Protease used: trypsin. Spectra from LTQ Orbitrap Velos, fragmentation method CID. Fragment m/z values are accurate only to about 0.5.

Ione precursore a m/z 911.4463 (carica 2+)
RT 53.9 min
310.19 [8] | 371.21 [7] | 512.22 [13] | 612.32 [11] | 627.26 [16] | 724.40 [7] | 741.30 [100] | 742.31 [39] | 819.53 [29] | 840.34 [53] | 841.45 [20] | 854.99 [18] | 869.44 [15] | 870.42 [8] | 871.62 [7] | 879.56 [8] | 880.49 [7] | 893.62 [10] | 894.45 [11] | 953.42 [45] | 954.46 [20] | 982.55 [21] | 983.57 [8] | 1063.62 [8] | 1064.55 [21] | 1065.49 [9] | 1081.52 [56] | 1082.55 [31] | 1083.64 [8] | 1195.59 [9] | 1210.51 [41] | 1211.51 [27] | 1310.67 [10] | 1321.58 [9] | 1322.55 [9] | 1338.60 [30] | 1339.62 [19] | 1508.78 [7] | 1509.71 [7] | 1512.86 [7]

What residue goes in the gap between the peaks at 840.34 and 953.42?
Measured gap 113.08 versus residue mass 113.08: a match to leucine or isoleucine (L/I).

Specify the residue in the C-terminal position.
Lysine [K].

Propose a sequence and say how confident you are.
IAEGLQEQLVNDSDYK 0.99

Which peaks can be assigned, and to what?
mz,ion
310.19,y2
371.21,b4
512.22,y4
612.32,b6
627.26,y5
724.40,b7-NH3
741.30,y6
742.31,y6 isotope
819.53,y14++
840.34,y7
841.45,y7 isotope
854.99,y15++
869.44,b8
870.42,b8 isotope
953.42,y8
954.46,y8 isotope
982.55,b9
983.57,b9 isotope
1063.62,b10-H2O
1064.55,b10-NH3
1065.49,b10-NH3 isotope
1081.52,y9
1082.55,y9 isotope
1195.59,b11
1210.51,y10
1211.51,y10 isotope
1310.67,b12
1321.58,y11-NH3
1322.55,y11-NH3 isotope
1338.60,y11
1339.62,y11 isotope
1508.78,y13
1509.71,y13 isotope
1512.86,b14

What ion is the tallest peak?
m/z 741.30 = y6; the last 6 residues (NDSDYK), charge 1+.

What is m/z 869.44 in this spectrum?
Assignment for m/z 869.44: b8, i.e. the first 8 residues (IAEGLQEQ), charge 1+.